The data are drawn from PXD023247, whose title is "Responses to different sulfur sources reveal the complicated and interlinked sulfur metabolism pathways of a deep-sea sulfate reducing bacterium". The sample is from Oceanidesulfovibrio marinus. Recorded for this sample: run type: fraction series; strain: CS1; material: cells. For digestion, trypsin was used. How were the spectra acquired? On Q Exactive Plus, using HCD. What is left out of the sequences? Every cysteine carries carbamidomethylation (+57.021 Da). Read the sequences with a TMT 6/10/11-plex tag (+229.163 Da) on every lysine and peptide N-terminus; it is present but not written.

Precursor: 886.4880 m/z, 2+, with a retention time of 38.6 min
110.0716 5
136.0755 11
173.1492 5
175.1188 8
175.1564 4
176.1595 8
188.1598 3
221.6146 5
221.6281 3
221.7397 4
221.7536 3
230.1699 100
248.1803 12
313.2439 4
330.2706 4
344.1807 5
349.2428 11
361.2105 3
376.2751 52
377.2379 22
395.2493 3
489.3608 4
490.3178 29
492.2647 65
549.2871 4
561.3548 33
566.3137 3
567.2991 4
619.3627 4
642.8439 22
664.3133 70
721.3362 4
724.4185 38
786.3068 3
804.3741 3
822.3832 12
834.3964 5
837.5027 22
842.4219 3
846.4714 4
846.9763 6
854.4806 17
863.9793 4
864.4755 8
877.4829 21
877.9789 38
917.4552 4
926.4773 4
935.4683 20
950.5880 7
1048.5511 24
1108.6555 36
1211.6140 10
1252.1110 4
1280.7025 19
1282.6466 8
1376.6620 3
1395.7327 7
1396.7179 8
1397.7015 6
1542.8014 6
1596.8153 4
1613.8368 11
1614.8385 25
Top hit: FDGDGTIIYANK
Confidence in the match: 99%
Lower-ranked matches: none
Mods: only the fixed ones | Elemental formula: C75[13C]8H128N16[15N]2O24 | Theoretical neutral mass: 1770.9558 Da | Precursor mass error: +3.2 ppm | Matched intensity: 74% | Backbone bonds with an ion: 11 of 11 | Observed mass: 1770.961 Da | Order taken from the database: none
Fragment assignments:
ion	m/z
imm Y	136.08
intact tag	230.17
a1	349.24
y1	376.28
b1	377.24
y2	490.32
b2	492.26
b3	549.29
y3	561.35
b4	664.31
b5	721.34
y4	724.42
b6-H2O	804.37
b6	822.38
y5	837.50
p-H2O²⁺	877.48
p-NH3²⁺	877.98
b7-H2O	917.46
b7	935.47
y6	950.59
b8	1048.55
y8	1108.66
b9	1211.61
y10	1280.70
b10	1282.65
y11	1395.73